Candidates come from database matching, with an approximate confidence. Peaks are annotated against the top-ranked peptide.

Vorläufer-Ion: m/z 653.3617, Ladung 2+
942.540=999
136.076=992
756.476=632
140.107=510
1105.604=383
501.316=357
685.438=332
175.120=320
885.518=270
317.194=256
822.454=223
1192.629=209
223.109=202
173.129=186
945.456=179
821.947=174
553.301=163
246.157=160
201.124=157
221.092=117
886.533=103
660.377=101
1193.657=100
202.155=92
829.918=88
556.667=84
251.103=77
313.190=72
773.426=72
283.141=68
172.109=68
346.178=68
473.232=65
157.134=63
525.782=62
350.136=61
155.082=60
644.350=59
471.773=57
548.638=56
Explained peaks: 136.08: imm Y | 173.13: a2 | 175.12: y1 | 201.12: b2 | 221.09: int. YG | 223.11: int. SY-CO | 246.16: y2 | 251.10: int. SY | 317.19: y3 | 346.18: b3-H2O | 350.14: int. YGE | 471.77: y8^2 | 501.32: y4 | 553.30: y9^2 | 685.44: y5 | 756.48: y6 | 885.52: y7 | 942.54: y8 | 1105.60: y9 | 1192.63: y10
Best candidate: LSYGEAK[+56.0262]K[+56.0262]AAR (strong)
Monoisotopic mass: 1304.7089 Da
Error: -0.0 ppm
Explained intensity: 72%
Backbone bonds with an ion: 10 of 10
From protein: Double-stranded RNA-specific adenosine deaminase (ADAR, P55265)
Position in protein: 1180-1190
Protein's organism: Homo sapiens
Measured neutral mass: 1304.709 Da

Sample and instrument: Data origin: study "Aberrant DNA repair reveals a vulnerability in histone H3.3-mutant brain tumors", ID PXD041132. Sample source (organism): Homo sapiens. Conditions of this sample: strain: U2OS; material: cells (histone gel bands from total extract). Digestion of the proteins employed trypsin. The instrument in this experiment was Q Exactive HF; ions were fragmented by HCD.